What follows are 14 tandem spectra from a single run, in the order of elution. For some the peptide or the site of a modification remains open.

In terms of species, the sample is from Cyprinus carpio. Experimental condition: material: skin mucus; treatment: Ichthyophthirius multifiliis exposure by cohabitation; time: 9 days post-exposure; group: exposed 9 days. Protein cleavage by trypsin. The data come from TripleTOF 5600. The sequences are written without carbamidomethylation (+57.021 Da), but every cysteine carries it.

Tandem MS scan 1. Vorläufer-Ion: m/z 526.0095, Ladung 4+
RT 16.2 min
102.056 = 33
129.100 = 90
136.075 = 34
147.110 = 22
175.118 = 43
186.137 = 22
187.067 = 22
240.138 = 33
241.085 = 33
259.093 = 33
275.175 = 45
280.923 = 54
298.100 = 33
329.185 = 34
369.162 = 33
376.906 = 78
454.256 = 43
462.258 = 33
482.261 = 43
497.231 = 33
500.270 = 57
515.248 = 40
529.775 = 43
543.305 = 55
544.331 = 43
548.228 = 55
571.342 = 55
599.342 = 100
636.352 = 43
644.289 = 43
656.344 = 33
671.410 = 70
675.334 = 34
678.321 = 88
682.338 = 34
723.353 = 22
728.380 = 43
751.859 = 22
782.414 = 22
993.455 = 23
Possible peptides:
1) KIEEVEEGEEEEKPVEAK (prob. 90%)
Share of listed intensity explained: 39%; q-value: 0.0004
Assignments: 147.110 [y_1], 543.305 [y_5], 671.410 [y_6], 529.775 [y_9 2+], 751.859 [y_13 2+], 500.270 [b_4], 599.342 [b_5], 728.380 [b_6], 329.185 [y_3-H2O], 678.321 [y_12-H2O 2+], 482.261 [b_4-H2O], 571.342 [a_5], 102.056 [imm. E]

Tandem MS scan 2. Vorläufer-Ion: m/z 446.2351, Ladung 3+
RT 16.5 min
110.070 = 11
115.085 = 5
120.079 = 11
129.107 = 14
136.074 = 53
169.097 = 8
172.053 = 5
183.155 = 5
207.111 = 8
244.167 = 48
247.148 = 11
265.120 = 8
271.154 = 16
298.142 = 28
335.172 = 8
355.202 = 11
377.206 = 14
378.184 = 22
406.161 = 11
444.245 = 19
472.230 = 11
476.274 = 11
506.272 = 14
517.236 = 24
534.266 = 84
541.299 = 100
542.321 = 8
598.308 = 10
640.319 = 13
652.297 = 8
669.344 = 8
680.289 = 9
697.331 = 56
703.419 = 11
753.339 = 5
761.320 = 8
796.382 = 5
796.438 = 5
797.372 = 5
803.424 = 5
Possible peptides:
1) KAGNYYVPAEPK (prob. 90%)
Share of listed intensity explained: 66%; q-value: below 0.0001; Protein match: Large ribosomal subunit protein uL30 (LOC109105946, A0A8C2H4Q8)
Assignments: 244.167 [y_2], 444.245 [y_4], 541.299 [y_5], 271.154 [y_5 2+], 803.424 [y_7], 534.266 [b_5], 697.331 [b_6], 355.202 [y_3-H2O], 120.079 [b_3-H2O 2+], 517.236 [b_5-NH3], 506.272 [a_5], 169.097 [internal-PA], 298.142 [internal-PAE], 136.074 [imm. Y]

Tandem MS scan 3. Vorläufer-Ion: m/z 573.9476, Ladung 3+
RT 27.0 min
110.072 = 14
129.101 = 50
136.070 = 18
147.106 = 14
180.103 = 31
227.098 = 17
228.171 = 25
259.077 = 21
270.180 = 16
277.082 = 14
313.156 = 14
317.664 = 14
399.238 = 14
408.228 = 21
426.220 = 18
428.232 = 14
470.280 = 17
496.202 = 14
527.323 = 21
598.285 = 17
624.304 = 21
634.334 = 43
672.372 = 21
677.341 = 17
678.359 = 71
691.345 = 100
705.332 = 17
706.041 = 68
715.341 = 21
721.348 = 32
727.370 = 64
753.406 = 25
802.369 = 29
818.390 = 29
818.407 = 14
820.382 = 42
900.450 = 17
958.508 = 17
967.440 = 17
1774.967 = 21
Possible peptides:
1) VKIEGPEM[+15.9949]EGPEGGFK (prob. 90%)
Share of listed intensity explained: 32%; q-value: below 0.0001
Assignments: 408.228 [y_4], 317.664 [y_6 2+], 691.345 [y_7], 820.382 [y_8], 228.171 [b_2], 527.323 [b_5], 753.406 [b_7], 900.450 [b_8], 129.101 [y_1-H2O], 802.369 [y_8-H2O]

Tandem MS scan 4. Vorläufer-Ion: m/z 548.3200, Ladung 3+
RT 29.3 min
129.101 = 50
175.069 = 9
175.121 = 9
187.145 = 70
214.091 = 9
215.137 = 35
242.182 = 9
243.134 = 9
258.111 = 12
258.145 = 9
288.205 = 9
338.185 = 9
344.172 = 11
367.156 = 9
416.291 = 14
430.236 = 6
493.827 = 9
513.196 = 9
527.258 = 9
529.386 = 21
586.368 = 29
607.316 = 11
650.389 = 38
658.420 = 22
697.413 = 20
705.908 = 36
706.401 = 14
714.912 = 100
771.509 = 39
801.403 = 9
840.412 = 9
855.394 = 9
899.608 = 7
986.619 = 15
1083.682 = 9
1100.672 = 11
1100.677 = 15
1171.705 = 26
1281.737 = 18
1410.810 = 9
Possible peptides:
1) TLEQANSKLELKIR (prob. 99%)
Share of listed intensity explained: 68%; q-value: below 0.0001
Assignments: 175.121 [y_1], 288.205 [y_2], 416.291 [y_3], 529.386 [y_4], 658.420 [y_5], 771.509 [y_6], 899.608 [y_7], 986.619 [y_8], 493.827 [y_8 2+], 1100.677 [y_9], 1171.705 [y_10], 586.368 [y_10 2+], 650.389 [y_11 2+], 714.912 [y_12 2+], 215.137 [b_2], 1410.810 [y_12-H2O], 705.908 [y_12-H2O 2+], 706.401 [y_12-NH3 2+], 187.145 [a_2], 243.134 [internal-LE]

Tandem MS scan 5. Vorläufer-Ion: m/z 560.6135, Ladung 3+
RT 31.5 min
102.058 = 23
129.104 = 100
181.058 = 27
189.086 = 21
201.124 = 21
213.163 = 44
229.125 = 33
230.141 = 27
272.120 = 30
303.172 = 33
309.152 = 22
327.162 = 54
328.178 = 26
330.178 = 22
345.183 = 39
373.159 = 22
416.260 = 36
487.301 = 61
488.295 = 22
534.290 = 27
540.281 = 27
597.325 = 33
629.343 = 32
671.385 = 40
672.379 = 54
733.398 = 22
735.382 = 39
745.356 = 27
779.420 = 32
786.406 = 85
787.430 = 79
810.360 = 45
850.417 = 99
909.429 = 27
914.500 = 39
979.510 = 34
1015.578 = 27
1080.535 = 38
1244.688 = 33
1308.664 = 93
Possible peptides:
1) ESGVDLTKDTM[+15.9949]ALQR (prob. 90%)
Share of listed intensity explained: 24%; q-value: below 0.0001
Assignments: 303.172 [y_2], 416.260 [y_3], 487.301 [y_4], 735.382 [y_6], 850.417 [y_7], 540.281 [y_9 2+], 309.152 [y_5-NH3 2+], 671.385 [y_6-CH4SO], 189.086 [a_2]

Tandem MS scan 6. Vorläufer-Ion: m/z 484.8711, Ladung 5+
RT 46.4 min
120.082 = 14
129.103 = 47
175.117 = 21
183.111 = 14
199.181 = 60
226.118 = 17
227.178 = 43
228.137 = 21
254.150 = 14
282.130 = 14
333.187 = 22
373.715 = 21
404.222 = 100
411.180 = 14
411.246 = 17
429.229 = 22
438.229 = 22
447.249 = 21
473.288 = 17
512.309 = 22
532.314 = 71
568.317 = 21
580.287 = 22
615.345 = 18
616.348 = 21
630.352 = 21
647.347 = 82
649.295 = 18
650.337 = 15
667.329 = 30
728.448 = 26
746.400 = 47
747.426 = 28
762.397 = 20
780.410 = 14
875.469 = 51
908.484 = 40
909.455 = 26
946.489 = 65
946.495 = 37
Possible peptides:
1) IIGAKDHASIQLNIAEVDKATGR (prob. 45%)
2) IIGAKDHASIQINIAEVDKATGR (prob. 45%)
Assignments for the first candidate: 175.117 [y_1], 333.187 [y_3], 404.222 [y_4], 532.314 [y_5], 647.347 [y_6], 373.715 [y_7 2+], 875.469 [y_8], 438.229 [y_8 2+], 946.495 [y_9], 227.178 [b_2], 447.249 [b_9 2+], 630.352 [b_18 3+], 429.229 [y_8-H2O 2+], 615.345 [b_12-H2O 2+], 199.181 [a_2]

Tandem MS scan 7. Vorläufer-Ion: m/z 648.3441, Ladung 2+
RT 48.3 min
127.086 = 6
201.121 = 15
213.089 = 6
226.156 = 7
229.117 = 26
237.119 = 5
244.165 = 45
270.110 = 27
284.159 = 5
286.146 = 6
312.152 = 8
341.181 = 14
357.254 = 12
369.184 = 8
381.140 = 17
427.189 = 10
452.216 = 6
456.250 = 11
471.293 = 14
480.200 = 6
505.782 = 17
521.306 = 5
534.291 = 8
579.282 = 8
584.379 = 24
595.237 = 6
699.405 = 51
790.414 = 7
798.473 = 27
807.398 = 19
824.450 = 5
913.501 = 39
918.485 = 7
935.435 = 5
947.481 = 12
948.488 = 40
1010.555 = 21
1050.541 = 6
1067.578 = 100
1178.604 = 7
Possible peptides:
1) VEGPDVDLNLPK (prob. 50%)
2) VEGPDVDINLPK (prob. 50%)
Assignments for the first candidate: 244.165 [y_2], 357.254 [y_3], 471.293 [y_4], 584.379 [y_5], 699.405 [y_6], 798.473 [y_7], 913.501 [y_8], 1010.555 [y_9], 505.782 [y_9 2+], 1067.578 [y_10], 534.291 [y_10 2+], 229.117 [b_2], 226.156 [y_2-H2O], 1050.541 [y_10-NH3], 1178.604 [y_11-H2O], 579.282 [b_6-H2O], 807.398 [b_8-H2O], 201.121 [a_2], 213.089 [internal-PD], 270.110 [internal-GPD], 456.250 [internal-DLNL]

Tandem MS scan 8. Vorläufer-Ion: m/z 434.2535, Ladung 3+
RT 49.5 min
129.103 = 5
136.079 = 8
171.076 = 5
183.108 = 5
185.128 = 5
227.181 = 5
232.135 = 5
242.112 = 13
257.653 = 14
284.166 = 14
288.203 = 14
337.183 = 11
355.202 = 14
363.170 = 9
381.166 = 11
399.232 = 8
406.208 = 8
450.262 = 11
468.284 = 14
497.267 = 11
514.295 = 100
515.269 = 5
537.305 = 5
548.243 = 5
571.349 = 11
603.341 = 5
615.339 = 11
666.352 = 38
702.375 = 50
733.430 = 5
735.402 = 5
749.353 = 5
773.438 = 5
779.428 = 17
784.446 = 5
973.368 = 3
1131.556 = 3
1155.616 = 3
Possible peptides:
1) IASTILSTPELR (prob. 90%)
Share of listed intensity explained: 51%; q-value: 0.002
Assignments: 288.203 [y_2], 514.295 [y_4], 257.653 [y_4 2+], 615.339 [y_5], 702.375 [y_6], 185.128 [b_2], 399.232 [y_3-H2O], 497.267 [y_4-NH3], 355.202 [b_4-H2O], 468.284 [b_5-H2O]

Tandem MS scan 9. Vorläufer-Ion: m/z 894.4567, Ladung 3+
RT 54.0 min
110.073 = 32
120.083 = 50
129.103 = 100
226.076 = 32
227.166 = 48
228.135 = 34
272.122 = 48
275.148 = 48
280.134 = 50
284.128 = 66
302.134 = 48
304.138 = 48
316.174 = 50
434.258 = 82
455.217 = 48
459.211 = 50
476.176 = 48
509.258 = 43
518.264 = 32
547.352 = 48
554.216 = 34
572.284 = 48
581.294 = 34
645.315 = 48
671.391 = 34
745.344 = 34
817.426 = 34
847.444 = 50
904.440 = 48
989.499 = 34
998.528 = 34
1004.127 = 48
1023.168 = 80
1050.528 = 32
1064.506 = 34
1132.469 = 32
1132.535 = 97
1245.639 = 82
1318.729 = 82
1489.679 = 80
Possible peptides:
1) TAEFKNNVNNLEEKGFNNAISSLK (prob. 90%)
Share of listed intensity explained: 31%; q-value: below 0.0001
Assignments: 434.258 [y_4], 547.352 [y_5], 302.134 [b_3], 904.440 [b_8], 1132.535 [b_10], 1245.639 [b_11], 129.103 [y_1-H2O], 284.128 [b_3-H2O], 120.083 [imm. F]

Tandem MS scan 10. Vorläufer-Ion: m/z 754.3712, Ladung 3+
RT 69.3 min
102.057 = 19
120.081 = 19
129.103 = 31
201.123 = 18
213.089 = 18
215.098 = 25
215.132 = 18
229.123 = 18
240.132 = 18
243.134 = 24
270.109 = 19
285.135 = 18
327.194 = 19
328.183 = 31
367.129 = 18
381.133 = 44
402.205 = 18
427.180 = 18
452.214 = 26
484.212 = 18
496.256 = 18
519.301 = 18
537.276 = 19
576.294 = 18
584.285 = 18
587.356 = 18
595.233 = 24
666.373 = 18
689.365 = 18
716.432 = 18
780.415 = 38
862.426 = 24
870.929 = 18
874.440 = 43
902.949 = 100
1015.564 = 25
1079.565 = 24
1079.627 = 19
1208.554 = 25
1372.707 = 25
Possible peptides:
1) VDIEGPDVDIEGLEGGFKM[+15.9949]PK (prob. 90%)
Share of listed intensity explained: 37%; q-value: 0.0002; Protein match: LOW QUALITY PROTEIN: neuroblast differentiation-associated protein AHNAK-like (LOC109077176, A0A9R0ADB4)
Assignments: 519.301 [y_4], 666.373 [y_5], 780.415 [y_7], 1079.565 [y_10], 874.440 [y_16 2+], 902.949 [y_17 2+], 129.103 [y_1-H2O], 1015.564 [y_10-CH4SO], 270.109 [internal-GPD], 102.057 [imm. E], 120.081 [imm. F]

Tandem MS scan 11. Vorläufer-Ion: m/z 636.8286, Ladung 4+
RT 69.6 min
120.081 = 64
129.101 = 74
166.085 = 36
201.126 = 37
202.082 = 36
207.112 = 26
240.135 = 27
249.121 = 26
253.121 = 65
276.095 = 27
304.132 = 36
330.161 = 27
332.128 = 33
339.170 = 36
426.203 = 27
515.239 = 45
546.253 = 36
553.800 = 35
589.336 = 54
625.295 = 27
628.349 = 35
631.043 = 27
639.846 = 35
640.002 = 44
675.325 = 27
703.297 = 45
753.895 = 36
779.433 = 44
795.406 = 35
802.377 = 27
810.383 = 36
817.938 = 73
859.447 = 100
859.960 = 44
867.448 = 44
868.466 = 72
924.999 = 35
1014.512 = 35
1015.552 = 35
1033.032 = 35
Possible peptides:
1) GAKEENVKIHATLDQTLSELNSF (prob. 90%)
Share of listed intensity explained: 44%; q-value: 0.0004; Protein match: Tropomyosin alpha-3 chain isoform X1 (LOC109078028, A0A8C1G3J6)
Assignments: 166.085 [y_1], 253.121 [y_2], 515.239 [b_5], 553.800 [b_10 2+], 639.846 [b_12 2+], 753.895 [b_14 2+], 817.938 [b_15 2+], 868.466 [b_16 2+], 924.999 [b_17 2+], 1033.032 [b_19 2+], 240.135 [b_3-NH3], 249.121 [b_5-H2O 2+], 859.447 [b_16-H2O 2+], 202.082 [internal-NS], 120.081 [imm. F]

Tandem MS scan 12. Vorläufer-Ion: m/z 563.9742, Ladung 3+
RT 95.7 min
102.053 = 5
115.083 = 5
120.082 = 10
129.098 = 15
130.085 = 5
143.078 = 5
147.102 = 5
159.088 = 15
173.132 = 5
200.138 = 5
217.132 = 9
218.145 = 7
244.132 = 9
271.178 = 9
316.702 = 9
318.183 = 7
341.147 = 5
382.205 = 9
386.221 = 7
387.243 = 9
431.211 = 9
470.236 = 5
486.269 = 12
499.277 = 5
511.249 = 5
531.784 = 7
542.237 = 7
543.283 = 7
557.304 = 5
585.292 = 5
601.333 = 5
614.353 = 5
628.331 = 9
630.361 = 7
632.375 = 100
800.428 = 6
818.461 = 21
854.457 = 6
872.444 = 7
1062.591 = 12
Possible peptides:
1) AAGVSIEPFWPGLFAK (prob. 60%)
Assignments: 632.375 [y_6], 818.461 [y_7], 1062.591 [y_9], 531.784 [y_9 2+], 628.331 [b_7], 872.444 [b_9], 130.085 [y_1-NH3], 200.138 [y_2-H2O], 854.457 [b_9-H2O], 318.183 [internal-GLF], 431.211 [internal-PFW], 486.269 [internal-PGLFA], 120.082 [imm. F]

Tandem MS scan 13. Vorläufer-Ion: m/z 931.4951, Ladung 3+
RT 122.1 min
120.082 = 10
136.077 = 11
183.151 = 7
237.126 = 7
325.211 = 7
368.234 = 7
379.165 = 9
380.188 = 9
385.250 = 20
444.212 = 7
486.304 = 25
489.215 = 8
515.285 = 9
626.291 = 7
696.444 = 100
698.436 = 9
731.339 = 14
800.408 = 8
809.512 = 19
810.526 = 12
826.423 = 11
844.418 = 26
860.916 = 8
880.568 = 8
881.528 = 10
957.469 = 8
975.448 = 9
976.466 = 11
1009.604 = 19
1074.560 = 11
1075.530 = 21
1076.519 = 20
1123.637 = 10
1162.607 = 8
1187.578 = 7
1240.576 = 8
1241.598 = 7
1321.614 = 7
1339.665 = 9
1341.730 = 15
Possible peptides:
1) YTPPGAGSYTIMVLFADQAIPLTPIR (prob. 90%)
Share of listed intensity explained: 49%; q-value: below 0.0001
Assignments: 385.250 [y_3], 486.304 [y_4], 696.444 [y_6], 809.512 [y_7], 880.568 [y_8], 1123.637 [y_10], 1341.730 [y_12], 731.339 [b_8], 368.234 [y_3-NH3], 626.291 [b_7-H2O], 237.126 [a_2], 380.188 [internal-PPGAG], 120.082 [imm. F], 136.077 [imm. Y]

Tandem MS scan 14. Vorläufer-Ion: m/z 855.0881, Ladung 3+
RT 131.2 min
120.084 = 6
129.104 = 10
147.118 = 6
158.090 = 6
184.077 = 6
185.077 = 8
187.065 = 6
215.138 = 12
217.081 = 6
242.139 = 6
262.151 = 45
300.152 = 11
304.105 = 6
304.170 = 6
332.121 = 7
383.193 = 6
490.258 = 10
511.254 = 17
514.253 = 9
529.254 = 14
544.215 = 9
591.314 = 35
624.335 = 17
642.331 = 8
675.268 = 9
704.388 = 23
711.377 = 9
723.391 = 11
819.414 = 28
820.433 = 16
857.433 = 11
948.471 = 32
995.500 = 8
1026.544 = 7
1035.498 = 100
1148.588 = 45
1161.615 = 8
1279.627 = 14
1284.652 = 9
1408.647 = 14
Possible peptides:
1) DAIQTIVGDLEEMISEDITLDSR (prob. 99%)
Share of listed intensity explained: 74%; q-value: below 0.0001
Assignments: 262.151 [y_2], 490.258 [y_4], 591.314 [y_5], 704.388 [y_6], 819.414 [y_7], 948.471 [y_8], 1035.498 [y_9], 1148.588 [y_10], 1279.627 [y_11], 1408.647 [y_12], 300.152 [b_3], 529.254 [b_5], 1026.544 [b_10], 1284.652 [b_12], 158.090 [y_1-NH3], 511.254 [b_5-H2O], 624.335 [b_6-H2O], 723.391 [b_7-H2O], 215.138 [internal-TI], 217.081 [internal-SE]